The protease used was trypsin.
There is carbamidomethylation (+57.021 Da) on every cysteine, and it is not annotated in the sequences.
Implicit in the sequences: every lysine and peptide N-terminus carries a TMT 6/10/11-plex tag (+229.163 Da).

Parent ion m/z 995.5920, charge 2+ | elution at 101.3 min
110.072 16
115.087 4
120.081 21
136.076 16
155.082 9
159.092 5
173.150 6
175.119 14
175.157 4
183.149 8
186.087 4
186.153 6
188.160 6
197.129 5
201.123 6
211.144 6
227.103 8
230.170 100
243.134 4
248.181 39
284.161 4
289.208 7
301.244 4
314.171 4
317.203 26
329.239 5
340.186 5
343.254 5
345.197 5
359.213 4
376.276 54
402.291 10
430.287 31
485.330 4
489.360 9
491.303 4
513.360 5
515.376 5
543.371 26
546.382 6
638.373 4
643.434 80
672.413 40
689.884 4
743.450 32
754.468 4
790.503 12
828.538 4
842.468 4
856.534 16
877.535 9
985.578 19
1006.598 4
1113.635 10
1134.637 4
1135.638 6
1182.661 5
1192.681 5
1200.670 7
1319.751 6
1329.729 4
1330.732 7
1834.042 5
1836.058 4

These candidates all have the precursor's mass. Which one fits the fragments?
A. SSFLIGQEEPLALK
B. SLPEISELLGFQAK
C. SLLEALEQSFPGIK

(C)
Matching b and y ions: 3 for A, 3 for B and 16 for C.

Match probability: 99%
Identified fragments: 230.170 = whole tag, 643.434 = y4, 376.276 = y1, 672.413 = b4, 743.450 = b5, 430.287 = b2, 317.203 = b1, 543.371 = b3, 120.081 = Imm-F, 985.578 = b7, 856.534 = b6, 790.503 = y5, 402.291 = a2, 1113.635 = b8, 155.082 = PG internal, 877.535 = y6, 489.360 = y2, 1200.670 = b9, 289.208 = a1, 546.382 = y3, 1135.638 = y8 isotope, 1182.661 = b9-H2O, 515.376 = a3, 243.134 = LE internal, 1329.729 = b10-H2O, 1134.637 = y8, 828.538 = a6, 314.171 = LEA internal